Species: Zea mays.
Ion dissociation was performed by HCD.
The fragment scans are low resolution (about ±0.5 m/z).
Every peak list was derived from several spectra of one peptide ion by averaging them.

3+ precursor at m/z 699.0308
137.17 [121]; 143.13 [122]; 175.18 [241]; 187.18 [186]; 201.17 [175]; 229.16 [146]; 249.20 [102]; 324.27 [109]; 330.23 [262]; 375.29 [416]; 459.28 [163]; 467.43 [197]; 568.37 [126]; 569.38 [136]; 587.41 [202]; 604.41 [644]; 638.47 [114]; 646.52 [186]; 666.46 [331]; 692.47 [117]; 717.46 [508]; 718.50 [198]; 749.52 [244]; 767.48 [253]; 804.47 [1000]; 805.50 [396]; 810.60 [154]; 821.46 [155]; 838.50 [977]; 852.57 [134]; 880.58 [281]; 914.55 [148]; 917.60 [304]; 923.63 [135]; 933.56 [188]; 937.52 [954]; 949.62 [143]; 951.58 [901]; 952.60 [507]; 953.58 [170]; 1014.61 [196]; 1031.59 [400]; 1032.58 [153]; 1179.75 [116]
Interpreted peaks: 375.29 y3+, 459.28 y8++, 467.43 b9-H2O++, 587.41 y5-NH3+, 604.41 y5+, 646.52 b12++, 666.46 b6+, 717.46 y6+, 718.50 y6+ 13C, 749.52 b7-H2O+, 767.48 b7+, 804.47 y7+, 805.50 y7+ 13C, 821.46 b8-NH3+, 838.50 b8+, 917.60 y8+, 933.56 y17++ or b9-H2O+, 951.58 b9+, 952.60 b9+ 13C, 1014.61 y9-NH3+, 1031.59 y9+, 1032.58 y9+ 13C
Suggested sequence: TQEHAVTALLNLSINDNNK
ID confidence: 99%
Elemental formula: C88H147N27O32
Calculated mass: 2094.0705 Da
Stretches of unproven order: T1-V6, N15-D16, N17-K19